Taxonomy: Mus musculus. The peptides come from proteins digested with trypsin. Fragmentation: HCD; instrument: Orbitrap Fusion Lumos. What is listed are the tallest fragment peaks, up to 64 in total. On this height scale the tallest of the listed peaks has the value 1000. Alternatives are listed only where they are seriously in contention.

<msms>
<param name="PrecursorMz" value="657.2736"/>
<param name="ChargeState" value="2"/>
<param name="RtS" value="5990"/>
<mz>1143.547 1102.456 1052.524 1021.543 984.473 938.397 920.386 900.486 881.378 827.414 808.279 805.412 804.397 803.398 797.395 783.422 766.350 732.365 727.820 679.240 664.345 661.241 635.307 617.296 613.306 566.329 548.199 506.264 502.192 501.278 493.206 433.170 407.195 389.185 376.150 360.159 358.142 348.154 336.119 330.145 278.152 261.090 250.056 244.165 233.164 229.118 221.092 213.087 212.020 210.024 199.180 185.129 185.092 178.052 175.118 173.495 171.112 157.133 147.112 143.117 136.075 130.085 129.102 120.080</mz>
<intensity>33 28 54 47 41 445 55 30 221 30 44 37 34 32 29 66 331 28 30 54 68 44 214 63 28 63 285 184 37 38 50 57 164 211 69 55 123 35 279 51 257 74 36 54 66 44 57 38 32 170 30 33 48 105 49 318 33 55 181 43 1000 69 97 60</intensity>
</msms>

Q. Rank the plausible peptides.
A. [Gln->pyro-Glu]-QTYGDMEVEMK
Assignment confidence: 99%
Other contenders: none close

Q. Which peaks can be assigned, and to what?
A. 129.102 -> y1-18, 130.085 -> y1-17, 136.075 -> Imm-Y, 147.112 -> y1, 185.092 -> a2, 213.087 -> b2, 221.092 -> internal YG, 229.118 -> internal EV, 261.090 -> internal ME, 278.152 -> y2, 336.119 -> internal YGD, 348.154 -> a3, 358.142 -> b3-18, 360.159 -> internal MEV, 376.150 -> b3, 389.185 -> y3-18, 407.195 -> y3, 433.170 -> b4, 506.264 -> y4, 548.199 -> b5, 617.296 -> y5-18, 635.307 -> y5, 679.240 -> b6, 766.350 -> y6, 808.279 -> b7, 881.378 -> y7, 920.386 -> y8-18, 938.397 -> y8

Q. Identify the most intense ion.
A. Assignment for m/z 136.075: Imm-Y, i.e. the immonium ion of tyrosine.